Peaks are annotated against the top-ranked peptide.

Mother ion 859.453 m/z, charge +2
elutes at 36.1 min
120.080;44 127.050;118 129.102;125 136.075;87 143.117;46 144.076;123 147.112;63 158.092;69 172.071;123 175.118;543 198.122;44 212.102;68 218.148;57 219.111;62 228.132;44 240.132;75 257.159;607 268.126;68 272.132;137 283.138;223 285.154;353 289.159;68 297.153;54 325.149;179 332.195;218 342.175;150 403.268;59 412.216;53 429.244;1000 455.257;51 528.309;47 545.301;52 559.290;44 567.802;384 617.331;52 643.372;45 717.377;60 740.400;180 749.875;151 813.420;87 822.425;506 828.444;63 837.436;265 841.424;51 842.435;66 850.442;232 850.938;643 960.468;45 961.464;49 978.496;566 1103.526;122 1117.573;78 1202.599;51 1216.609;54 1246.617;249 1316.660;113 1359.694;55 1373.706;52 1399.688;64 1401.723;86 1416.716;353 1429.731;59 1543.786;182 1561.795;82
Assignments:
  850.938 p-NH3++
  257.159 a2
  978.496 y8
  175.118 y1
  567.802 y9++
  1416.716 y12-NH3
  285.154 b2
  1246.617 y10-NH3
  850.442 p-H2O++
  1543.786 b13
  740.400 b6
  325.149 b3-NH3
  342.175 b3
  272.132 y2-NH3
  144.076 a1
  172.071 b1
  1316.660 b11
  136.075 immonium Y
  1117.573 y9-NH3
  158.092 y1-NH3
  268.126 b2-NH3
  289.159 y2
  717.377 y12++
  1429.731 b12
  1359.694 y11-NH3
  617.331 y5
  1202.599 b10
  455.257 b4
  961.464 y8-NH3
  960.468 y8-H2O
  228.132 NL internal
  559.290 y9-NH3++
Sequences that fit: {"(cam)-NLGIERPTYTNLNR": "85%"}
Formula: C73H120N24O24; Share of listed intensity explained: 59%; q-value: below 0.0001; Protein match: Tubulin alpha chain (Q5G916); Protein's organism: Phaeodactylum tricornutum

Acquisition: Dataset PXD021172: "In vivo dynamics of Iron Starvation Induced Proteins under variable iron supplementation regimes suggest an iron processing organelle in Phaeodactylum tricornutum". Sample: Phaeodactylum tricornutum. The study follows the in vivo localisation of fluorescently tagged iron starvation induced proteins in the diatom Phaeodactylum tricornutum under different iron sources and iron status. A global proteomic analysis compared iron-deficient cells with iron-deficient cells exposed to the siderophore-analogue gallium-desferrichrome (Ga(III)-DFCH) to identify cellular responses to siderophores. Sample details: material: cells. Proteins were digested with trypsin. The peptides were measured on Q Exactive Plus.